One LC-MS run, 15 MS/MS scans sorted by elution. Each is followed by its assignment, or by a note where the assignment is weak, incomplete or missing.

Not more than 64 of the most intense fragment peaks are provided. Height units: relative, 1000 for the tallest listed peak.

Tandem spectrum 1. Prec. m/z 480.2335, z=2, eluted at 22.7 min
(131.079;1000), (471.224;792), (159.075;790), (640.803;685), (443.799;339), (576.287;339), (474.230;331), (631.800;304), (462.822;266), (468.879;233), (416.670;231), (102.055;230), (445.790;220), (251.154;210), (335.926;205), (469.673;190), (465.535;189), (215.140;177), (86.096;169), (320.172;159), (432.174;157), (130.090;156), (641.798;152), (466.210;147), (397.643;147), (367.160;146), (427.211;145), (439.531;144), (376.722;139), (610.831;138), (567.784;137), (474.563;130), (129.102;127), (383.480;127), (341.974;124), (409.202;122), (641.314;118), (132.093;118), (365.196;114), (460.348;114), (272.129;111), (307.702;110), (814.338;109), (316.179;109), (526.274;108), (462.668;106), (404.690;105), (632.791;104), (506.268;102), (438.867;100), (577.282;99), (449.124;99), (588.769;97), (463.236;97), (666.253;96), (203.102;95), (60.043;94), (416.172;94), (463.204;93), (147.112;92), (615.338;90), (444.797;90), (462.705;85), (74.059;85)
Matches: unknown
Observed mass: 958.452 Da

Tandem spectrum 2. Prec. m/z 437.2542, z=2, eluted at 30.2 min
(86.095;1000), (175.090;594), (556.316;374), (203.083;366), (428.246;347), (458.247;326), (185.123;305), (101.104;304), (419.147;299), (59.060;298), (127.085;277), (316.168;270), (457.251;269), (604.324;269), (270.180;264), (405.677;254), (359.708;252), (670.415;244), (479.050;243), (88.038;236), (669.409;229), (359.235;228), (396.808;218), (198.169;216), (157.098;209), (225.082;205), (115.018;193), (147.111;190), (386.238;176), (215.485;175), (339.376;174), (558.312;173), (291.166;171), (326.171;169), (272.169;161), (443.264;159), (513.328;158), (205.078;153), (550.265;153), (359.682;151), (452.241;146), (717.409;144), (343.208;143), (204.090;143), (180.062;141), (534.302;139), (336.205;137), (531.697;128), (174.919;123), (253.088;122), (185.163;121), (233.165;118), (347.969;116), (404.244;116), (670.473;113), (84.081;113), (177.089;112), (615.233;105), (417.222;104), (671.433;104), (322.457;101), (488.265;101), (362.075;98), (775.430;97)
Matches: unknown
Observed mass: 872.494 Da

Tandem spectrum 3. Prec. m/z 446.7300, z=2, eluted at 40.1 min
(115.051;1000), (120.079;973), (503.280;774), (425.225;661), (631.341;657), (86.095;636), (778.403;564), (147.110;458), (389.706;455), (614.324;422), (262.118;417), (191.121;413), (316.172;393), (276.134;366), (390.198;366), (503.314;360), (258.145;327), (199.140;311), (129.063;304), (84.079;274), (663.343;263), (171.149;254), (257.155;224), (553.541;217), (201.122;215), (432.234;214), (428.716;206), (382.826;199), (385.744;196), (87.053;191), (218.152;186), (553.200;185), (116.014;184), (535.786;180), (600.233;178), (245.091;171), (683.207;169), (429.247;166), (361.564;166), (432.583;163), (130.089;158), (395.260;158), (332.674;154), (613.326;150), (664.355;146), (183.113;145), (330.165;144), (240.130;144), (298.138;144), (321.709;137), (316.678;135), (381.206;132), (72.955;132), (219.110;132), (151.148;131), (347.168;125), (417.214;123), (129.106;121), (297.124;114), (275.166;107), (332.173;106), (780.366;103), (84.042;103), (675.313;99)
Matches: no confident match
Observed mass: 891.445 Da

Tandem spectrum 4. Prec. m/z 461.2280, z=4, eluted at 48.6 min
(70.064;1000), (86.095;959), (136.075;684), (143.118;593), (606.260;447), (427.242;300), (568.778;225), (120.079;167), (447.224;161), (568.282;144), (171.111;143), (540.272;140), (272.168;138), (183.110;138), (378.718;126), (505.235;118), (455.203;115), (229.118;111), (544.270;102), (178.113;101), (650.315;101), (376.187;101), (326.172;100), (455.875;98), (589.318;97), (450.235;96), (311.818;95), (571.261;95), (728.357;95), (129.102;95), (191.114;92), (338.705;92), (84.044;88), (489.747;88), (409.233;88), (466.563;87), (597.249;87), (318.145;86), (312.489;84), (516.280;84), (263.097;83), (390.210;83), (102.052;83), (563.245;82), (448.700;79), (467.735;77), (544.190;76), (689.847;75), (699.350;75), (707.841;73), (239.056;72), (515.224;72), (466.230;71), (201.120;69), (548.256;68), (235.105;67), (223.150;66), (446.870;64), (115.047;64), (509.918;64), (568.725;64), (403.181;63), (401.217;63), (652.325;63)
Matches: unidentified
Observed mass: 1840.883 Da

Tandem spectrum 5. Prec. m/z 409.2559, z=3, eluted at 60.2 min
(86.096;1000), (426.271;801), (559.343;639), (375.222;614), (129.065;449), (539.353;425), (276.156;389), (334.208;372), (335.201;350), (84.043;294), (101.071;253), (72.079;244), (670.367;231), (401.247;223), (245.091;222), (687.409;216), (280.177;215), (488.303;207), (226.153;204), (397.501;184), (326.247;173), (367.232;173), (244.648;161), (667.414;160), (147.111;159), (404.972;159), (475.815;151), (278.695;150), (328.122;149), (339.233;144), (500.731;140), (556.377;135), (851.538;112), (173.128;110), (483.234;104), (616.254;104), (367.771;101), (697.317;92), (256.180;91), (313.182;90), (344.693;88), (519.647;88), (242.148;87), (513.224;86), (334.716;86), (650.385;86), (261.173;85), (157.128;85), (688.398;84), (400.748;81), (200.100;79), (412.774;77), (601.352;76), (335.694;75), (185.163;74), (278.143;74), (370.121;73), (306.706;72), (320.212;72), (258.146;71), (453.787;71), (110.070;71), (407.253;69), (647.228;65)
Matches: unidentified
Observed mass: 1224.746 Da

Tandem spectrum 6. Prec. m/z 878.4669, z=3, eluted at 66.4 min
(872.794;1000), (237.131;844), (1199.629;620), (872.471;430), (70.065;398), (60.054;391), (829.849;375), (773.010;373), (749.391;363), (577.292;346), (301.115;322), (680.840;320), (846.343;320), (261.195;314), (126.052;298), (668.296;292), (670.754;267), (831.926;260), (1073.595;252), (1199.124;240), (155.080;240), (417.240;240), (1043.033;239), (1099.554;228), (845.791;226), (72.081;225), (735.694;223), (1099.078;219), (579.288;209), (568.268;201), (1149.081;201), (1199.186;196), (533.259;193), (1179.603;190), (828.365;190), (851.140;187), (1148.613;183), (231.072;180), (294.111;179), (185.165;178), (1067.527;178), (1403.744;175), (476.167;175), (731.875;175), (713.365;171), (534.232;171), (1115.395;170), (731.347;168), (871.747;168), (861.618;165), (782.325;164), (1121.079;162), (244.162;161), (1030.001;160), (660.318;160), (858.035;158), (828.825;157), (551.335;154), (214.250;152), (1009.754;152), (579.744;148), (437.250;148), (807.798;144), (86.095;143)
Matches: no confident match
Observed mass: 2632.379 Da

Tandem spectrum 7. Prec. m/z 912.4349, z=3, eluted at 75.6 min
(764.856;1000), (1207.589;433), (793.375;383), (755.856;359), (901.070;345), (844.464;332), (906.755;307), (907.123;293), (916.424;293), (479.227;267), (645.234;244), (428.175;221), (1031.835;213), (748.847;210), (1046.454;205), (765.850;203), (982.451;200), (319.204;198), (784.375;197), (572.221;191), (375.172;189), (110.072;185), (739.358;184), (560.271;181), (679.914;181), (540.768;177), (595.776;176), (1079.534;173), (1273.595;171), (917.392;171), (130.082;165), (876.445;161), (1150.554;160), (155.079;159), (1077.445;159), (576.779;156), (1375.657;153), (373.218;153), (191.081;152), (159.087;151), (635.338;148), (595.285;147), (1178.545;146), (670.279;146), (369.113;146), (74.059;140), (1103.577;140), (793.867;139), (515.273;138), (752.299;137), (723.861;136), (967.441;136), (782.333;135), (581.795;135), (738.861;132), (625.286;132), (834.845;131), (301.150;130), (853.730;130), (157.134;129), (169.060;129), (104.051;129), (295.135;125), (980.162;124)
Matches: no confident match
Observed mass: 2734.283 Da

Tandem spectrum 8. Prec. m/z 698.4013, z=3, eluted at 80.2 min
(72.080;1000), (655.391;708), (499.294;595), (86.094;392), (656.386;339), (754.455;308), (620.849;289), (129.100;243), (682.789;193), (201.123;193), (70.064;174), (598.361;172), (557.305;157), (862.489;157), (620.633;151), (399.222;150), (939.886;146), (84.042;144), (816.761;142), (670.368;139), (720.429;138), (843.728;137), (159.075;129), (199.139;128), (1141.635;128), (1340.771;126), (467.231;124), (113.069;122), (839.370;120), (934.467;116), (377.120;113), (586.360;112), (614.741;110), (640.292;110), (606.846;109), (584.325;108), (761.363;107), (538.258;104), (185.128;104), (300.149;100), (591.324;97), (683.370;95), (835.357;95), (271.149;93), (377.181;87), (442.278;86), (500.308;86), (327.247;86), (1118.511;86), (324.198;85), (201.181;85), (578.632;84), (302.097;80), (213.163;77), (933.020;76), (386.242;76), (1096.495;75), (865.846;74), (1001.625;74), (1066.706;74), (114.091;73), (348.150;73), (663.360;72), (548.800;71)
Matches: no confident match
Observed mass: 2092.182 Da

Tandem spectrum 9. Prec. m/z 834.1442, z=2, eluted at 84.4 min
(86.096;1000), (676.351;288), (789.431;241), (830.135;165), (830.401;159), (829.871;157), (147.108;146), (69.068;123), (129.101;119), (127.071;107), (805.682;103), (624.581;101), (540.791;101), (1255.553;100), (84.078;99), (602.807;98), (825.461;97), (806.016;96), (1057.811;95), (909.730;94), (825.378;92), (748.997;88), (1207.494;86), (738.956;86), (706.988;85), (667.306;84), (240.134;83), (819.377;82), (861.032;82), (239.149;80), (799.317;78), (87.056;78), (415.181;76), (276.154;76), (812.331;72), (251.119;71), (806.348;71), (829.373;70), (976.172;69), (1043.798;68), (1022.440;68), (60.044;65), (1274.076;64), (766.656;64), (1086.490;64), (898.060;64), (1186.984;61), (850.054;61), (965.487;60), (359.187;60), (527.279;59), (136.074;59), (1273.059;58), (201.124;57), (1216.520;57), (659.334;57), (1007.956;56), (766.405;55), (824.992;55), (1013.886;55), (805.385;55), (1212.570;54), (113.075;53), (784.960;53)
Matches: unknown
Observed mass: 1666.274 Da

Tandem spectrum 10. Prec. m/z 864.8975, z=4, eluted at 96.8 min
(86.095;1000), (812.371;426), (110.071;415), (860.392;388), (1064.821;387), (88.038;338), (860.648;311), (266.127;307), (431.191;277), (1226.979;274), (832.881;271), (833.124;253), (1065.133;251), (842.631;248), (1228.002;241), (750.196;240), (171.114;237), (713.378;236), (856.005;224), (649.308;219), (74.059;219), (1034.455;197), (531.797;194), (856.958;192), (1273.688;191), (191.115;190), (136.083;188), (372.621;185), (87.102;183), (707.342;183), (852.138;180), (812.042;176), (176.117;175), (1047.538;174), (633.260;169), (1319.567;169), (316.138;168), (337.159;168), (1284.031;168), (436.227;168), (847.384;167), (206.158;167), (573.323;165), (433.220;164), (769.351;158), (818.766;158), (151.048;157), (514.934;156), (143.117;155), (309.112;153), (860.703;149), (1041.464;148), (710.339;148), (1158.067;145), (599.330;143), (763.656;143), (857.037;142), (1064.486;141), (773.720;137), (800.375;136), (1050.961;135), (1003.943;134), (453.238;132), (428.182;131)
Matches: none found
Observed mass: 3455.561 Da

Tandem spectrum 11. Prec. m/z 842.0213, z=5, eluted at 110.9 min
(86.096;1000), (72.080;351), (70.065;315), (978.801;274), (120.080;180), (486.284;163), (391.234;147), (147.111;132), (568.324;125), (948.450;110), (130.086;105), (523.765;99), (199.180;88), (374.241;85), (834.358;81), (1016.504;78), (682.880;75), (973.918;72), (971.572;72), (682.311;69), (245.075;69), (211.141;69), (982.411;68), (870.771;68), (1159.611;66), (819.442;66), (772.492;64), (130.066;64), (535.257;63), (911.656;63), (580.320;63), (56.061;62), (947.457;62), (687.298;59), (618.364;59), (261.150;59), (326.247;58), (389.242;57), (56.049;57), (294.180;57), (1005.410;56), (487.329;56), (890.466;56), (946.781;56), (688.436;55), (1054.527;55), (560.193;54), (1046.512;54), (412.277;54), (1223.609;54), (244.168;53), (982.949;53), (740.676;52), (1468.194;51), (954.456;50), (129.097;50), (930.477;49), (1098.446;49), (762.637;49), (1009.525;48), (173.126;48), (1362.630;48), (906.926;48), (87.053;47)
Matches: no confident match
Observed mass: 4205.070 Da

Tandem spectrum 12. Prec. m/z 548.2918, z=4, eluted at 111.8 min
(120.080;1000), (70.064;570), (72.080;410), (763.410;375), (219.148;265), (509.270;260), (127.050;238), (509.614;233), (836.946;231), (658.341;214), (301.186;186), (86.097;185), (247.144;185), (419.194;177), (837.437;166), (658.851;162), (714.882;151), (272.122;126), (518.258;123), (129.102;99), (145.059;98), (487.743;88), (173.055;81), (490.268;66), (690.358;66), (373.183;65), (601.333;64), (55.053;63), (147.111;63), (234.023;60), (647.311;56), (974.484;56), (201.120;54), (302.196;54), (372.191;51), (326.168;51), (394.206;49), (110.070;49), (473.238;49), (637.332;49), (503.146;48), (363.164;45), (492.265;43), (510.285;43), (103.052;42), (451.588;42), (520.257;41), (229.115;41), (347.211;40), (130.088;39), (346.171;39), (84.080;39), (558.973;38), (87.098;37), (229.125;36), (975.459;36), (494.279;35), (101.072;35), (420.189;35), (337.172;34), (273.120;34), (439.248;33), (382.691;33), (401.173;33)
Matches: {"AIEFGPFAPISVSKVEDAANK": "possible, 45%"}
Observed mass: 2189.138 Da
What each peak is: {"70.064": "Imm-P", "72.080": "Imm-V", "84.080": "Imm-K-NH3", "86.097": "Imm-L/I", "87.098": "Imm-L/I+i", "120.080": "Imm-F", "129.102": "y1-H2O", "130.088": "y1-NH3", "147.111": "y1", "201.120": "int IS", "229.115": "int VE", "373.183": "int GPFA", "518.258": "b5", "714.882": "y14²⁺", "763.410": "b15-H2O²⁺", "836.946": "b16²⁺"}

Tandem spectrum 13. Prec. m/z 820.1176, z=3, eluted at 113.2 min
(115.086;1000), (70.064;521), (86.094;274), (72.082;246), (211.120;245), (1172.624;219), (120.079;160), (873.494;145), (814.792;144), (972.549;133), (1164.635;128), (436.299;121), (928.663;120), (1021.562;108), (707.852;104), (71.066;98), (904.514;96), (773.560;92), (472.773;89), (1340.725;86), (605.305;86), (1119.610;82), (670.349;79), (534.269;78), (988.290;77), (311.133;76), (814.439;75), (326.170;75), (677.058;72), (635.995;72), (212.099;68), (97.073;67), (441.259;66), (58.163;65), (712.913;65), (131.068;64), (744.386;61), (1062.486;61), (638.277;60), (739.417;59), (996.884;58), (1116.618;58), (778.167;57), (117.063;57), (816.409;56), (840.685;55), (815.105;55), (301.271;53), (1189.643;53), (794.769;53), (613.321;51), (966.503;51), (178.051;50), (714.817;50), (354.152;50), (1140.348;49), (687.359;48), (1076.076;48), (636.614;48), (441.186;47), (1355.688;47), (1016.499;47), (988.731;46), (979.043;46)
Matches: unidentified
Observed mass: 2457.331 Da

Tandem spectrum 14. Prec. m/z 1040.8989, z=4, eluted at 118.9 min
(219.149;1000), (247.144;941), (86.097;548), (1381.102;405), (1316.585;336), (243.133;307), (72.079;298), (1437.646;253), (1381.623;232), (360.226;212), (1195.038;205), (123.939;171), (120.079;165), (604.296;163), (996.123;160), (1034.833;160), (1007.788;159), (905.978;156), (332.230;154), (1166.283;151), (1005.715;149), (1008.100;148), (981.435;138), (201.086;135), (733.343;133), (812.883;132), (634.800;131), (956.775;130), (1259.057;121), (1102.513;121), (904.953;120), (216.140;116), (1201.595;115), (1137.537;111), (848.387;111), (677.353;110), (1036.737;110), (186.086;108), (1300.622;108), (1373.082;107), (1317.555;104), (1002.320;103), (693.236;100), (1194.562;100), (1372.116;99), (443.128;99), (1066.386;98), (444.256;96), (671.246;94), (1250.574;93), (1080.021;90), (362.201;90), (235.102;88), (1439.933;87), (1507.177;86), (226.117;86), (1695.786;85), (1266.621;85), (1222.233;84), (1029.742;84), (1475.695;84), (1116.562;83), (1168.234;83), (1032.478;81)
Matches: unassigned
Observed mass: 4159.566 Da

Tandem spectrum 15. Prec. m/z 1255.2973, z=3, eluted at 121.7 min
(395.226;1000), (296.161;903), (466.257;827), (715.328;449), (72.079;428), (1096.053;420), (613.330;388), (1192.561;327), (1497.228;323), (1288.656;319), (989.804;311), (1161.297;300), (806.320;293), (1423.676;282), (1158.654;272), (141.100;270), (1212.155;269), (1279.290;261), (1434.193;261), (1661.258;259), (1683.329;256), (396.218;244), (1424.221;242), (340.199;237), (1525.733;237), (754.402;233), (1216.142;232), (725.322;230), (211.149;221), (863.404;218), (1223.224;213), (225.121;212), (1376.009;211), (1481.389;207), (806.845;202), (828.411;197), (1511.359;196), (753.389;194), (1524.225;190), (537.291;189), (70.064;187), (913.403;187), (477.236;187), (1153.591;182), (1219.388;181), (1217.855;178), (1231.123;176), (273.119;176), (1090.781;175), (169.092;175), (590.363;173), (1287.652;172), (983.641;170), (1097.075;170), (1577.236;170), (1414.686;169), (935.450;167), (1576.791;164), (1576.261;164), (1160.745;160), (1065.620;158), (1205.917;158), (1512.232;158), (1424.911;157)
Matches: no reliable match
Observed mass: 3762.870 Da

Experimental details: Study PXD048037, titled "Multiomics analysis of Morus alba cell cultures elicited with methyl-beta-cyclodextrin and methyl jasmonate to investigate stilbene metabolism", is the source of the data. The sample was taken from Morus alba. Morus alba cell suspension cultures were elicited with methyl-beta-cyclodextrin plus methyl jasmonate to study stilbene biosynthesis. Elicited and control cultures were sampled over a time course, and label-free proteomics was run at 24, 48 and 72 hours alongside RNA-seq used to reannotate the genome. Conditions of this sample: material: suspension culture cells; extract: total protein, phenol extraction, tryptic digest; time: 72 h. Enzyme used for proteolysis: trypsin. The mass spectrometer used was 6550 iFunnel Q-TOF LC/MS, with CID as the fragmentation method.